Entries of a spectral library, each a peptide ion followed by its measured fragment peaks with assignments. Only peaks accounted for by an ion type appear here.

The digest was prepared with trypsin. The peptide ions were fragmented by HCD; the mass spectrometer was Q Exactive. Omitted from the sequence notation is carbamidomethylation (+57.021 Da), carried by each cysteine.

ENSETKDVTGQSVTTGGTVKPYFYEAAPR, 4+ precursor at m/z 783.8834
136.0756 8 immonium Y
159.0766 8 TG internal
201.1230 6 VT internal
216.0977 8 a2
226.0822 10 b2-H2O
228.1708 8 VK internal
255.1454 9 y2-NH3
272.1718 6 y2
287.1345 6 TGQ internal
297.1560 8 QSV-H2O internal
313.1129 5 b3-H2O
315.1646 5 QSV internal
414.2458 18 y4
543.2889 8 y5
621.3152 6 y10++
706.3529 11 y6
778.3947 9 y14++
786.3263 5 b7-H2O
828.9234 10 y15++
853.4178 11 y7
879.4431 25 y16++
885.3920 10 b8-H2O
903.4005 7 b8
928.9745 7 y17++
972.4948 9 y18++
986.4504 7 b9-H2O
1016.4789 7 y8
1113.5350 100 y9
1241.6313 17 y10
Chance of being right: 99%

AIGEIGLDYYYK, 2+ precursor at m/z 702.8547
129.1023 17 y1-H2O
130.0867 10 y1-NH3
136.0759 49 immonium Y
143.1175 9 IG-CO internal
147.1131 23 y1
157.1338 100 a2
171.1127 7 IG internal
185.1282 36 b2
187.0713 10 GE internal
215.1391 8 EI-CO internal
242.1497 21 b3
243.1335 7 EI internal
286.1405 7 GLD internal
300.1554 16 IGE internal
310.1767 16 y2
343.1972 9 a4
371.1916 19 b4
449.2046 8 GLDY internal
473.2402 15 y3
636.3061 18 y4
751.3383 7 y5
921.4390 33 y7
1034.5293 14 y8
1163.5702 7 y9
1220.5863 19 y10
Chance of being right: 99%

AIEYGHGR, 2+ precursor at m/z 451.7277
136.0763 13 immonium Y
157.1338 100 a2
158.0925 11 y1-NH3
175.1193 59 y1
185.1283 18 b2
232.1396 13 y2
352.1718 9 y3-NH3
426.2234 25 y4
589.2852 39 y5
700.3223 9 y6-H2O
718.3242 45 y6
Chance of being right: 99%